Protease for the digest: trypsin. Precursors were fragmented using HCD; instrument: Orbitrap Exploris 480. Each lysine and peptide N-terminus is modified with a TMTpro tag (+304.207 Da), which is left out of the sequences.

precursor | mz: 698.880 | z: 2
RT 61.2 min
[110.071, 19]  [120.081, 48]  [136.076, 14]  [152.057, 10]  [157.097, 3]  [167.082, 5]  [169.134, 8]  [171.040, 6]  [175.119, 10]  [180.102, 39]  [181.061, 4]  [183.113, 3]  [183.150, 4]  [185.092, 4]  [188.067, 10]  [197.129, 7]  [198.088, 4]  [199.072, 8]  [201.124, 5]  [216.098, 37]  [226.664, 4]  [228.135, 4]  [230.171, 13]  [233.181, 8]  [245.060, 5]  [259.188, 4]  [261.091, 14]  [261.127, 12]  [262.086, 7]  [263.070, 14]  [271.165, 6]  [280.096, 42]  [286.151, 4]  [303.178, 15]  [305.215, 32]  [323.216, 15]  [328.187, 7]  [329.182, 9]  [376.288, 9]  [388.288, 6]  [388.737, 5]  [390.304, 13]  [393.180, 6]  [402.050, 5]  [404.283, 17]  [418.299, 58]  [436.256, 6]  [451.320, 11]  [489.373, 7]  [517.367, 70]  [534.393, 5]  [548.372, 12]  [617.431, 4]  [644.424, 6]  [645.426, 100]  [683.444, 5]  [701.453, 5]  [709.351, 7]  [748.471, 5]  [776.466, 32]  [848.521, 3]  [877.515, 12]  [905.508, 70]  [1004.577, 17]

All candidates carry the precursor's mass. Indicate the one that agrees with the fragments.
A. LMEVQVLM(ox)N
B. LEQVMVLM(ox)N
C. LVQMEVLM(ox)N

(C)

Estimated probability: 99%
Peaks accounted for:
- y2, 280.096
- y3, 393.180
- b1, 418.299
- b2, 517.367
- b3, 645.426
- b4, 776.466
- b5, 905.508
- b6, 1004.577
- y2-CH4SO, 216.098
- y2-H2O, 262.086
- y2-NH3, 263.070
- y3-CH4SO, 329.182
- a1, 390.304
- a2, 489.373
- a3, 617.431
- a4, 748.471
- a5, 877.515
- internal-VQ, 228.135
- internal-ME, 261.091
- internal-LM(ox), 261.127
- cleaved tag, 305.215